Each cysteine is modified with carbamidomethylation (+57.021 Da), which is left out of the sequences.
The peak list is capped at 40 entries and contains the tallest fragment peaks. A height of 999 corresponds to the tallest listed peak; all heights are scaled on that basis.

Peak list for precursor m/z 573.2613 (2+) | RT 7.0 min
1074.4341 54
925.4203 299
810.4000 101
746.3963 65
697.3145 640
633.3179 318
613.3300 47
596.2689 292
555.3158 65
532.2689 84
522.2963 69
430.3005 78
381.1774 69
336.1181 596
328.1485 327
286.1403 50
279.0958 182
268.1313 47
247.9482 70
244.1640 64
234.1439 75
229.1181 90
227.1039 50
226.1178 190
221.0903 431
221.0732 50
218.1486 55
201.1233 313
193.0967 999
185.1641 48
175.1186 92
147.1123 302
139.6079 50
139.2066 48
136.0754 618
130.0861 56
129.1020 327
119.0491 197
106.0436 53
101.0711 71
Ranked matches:
1. GYDITSQM(+15.99)SK - 0.99
PTMs: oxidation on M8
Calculated monoisotopic mass: 1144.5070 Da
Precursor error: +0.9 ppm
From protein: ABC transporter A family member 6 (abcA6, Q8T6J1)
Location: 555-564
Protein's organism: Dictyostelium discoideum
Observed mass: 1144.508 Da
What each peak is: [(101.0711, "imm. Q"), (129.1020, "y1-H2O"), (130.0861, "y1-NH3"), (136.0754, "imm. Y"), (147.1123, "y1"), (193.0967, "a2"), (201.1233, "int DI-CO"), (221.0903, "b2"), (229.1181, "int DI"), (234.1439, "y2"), (279.0958, "int YD"), (336.1181, "b3"), (381.1774, "y3"), (532.2689, "y5-CH4SO"), (596.2689, "y5"), (633.3179, "y6-CH4SO"), (697.3145, "y6"), (746.3963, "y7-CH4SO"), (810.4000, "y7"), (925.4203, "y8")]

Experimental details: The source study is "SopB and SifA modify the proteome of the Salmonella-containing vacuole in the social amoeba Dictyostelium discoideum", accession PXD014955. Species in the dataset: Dictyostelium discoideum and Salmonella enterica subsp. enterica serovar Typhimurium str. 14028S. Sample conditions: fraction: gel slice 1. The proteins underwent trypsin digestion. Note that the data were acquired on Q Exactive with HCD fragmentation.